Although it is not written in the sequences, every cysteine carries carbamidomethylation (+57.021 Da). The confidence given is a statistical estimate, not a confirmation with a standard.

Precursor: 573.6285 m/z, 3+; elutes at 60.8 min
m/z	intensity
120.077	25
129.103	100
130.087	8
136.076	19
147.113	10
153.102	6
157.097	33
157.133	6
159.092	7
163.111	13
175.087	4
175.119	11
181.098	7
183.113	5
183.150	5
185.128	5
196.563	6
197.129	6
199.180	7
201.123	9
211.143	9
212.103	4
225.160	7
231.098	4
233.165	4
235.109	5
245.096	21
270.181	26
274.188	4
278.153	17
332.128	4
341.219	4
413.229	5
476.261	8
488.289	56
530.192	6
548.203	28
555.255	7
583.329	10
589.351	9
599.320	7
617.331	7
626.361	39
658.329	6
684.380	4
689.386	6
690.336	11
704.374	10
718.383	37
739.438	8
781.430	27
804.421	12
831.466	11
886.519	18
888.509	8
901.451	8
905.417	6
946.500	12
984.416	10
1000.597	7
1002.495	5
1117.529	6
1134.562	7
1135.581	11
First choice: GVLAPM[+15.9949]STDITEPLMK, probability 99%
Calculated monoisotopic mass: 1717.8630 Da
Error: +0.4 ppm
Bond coverage: 11 of 15
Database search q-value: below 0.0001
Observed mass: 1717.864 Da
Stretches of unproven order: G1-V2, P5-M6, S7-T8, P13-L14
Ion assignments:
* 129.103 = a2
* 130.087 = y1-17
* 147.113 = y1
* 157.097 = b2
* 157.133 = LA-28 internal
* 183.150 = PL-28 internal
* 185.128 = LA internal
* 211.143 = PL internal
* 231.098 = TE internal
* 245.096 = PM[+15.9949] internal
* 270.181 = b3
* 278.153 = y2
* 332.128 = PM[+15.9949]S internal
* 341.219 = b4
* 488.289 = y4
* 548.203 = PM[+15.9949]STD internal
* 599.320 = y5-18
* 617.331 = y5
* 718.383 = y6
* 831.466 = y7
* 946.500 = y8
* 1134.562 = y10

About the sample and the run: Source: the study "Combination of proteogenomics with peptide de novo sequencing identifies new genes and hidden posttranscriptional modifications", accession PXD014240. Organism of origin: Sordaria macrospora. Recorded for this sample: strain: R19027 (wild type); genotype: wild type; genome: PRJNA391581; material: mycelium; time: 7 days; medium: BMM liquid medium; method: trypsin digestion, pH 8. Protease used: trypsin.